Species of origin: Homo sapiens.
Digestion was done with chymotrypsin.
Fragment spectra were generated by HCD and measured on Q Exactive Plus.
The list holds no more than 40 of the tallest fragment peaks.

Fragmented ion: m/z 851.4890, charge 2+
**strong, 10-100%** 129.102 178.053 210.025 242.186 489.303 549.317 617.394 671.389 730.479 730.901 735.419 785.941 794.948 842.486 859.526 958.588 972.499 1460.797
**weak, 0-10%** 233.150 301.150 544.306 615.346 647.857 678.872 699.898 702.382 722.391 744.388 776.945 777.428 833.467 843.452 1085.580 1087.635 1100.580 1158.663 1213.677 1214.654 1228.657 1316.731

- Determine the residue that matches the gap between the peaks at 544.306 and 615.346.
  gap=71.040; residue=alanine (A); residue mass=71.037

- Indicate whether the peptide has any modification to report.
  No, nothing to report.

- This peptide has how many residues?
  Residue count: 17.

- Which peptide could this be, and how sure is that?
  IKGSGTAEVELKKGATL [0.99]

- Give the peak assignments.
  y16(2+) 794.948; prec-18(2+) 842.486; y15(2+) 730.901; y5 489.303; b16(2+) 785.941; y15 1460.797; b15(2+) 735.419; b2 242.186; y7 730.479; b13(2+) 671.389; y8 859.526; b10 972.499; y9 958.588; y6 617.394; b11 1085.580; y10 1087.635; b12 1213.677; b9 843.452; y11 1158.663; b8 744.388; b7 615.346; b14(2+) 699.898; b16-18(2+) 776.945; y14(2+) 702.382; y2 233.150; b16-17(2+) 777.428; y13 1316.731; y15-17(2+) 722.391; b6 544.306

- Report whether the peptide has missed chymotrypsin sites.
  1 missed, following L11.